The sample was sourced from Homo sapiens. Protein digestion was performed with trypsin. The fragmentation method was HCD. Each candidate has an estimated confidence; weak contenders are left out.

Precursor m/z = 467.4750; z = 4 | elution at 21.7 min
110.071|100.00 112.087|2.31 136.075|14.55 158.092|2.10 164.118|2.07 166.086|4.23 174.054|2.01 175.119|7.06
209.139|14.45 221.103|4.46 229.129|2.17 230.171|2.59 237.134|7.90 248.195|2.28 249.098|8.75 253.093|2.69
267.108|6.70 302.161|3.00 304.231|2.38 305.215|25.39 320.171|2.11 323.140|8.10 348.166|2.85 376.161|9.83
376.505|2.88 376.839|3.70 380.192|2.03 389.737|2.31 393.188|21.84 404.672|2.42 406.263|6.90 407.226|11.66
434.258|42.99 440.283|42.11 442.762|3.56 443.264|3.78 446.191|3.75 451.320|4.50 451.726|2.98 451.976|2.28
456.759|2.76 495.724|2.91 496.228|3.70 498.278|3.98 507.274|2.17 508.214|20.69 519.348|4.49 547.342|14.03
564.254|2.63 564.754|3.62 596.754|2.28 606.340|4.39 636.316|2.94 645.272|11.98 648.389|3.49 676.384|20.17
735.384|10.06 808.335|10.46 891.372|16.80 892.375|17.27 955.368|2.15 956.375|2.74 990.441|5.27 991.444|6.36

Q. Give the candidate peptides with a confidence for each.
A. [TMTpro]-EIEHVM[Oxidation]YHDW[Dioxidation]R
Conf.: probable
Not ruled out: none found

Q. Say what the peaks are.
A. 175.12 (y1 +R), 393.19 (y2 +W[Dioxidation]), 508.21 (y3 +D), 645.27 (y4 +H), 323.14 (y4^2), 808.34 (y5 +Y), 404.67 (y5^2), 955.37 (y6 +M[Oxidation]), 434.26 (b1 +[TMTpro]-E), 547.34 (b2 +I), 676.38 (b3 +E), 407.23 (b4^2 +H), 456.76 (b5^2 +V), 158.09 (y1-NH3), 376.16 (y2-NH3), 891.37 (y6-CH4SO), 990.44 (y7-CH4SO), 406.26 (a1), 519.35 (a2), 648.39 (a3), 209.14 (HV-CO internal), 237.13 (HV internal), 249.10 (EH-H2O internal), 253.09 (HD internal), 267.11 (EH internal), 380.19 (IEH internal), 110.07 (immonium H), 112.09 (immonium R-NH3), 136.08 (immonium Y), 305.22 (tag ion), 892.38 (y6-CH4SO 13C), 991.44 (y7-CH4SO 13C)

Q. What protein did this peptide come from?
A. Small ribosomal subunit protein mS34 (MRPS34, P82930), residues 130 to 140.

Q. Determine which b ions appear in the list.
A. b1, b2, b3, b4 and b5.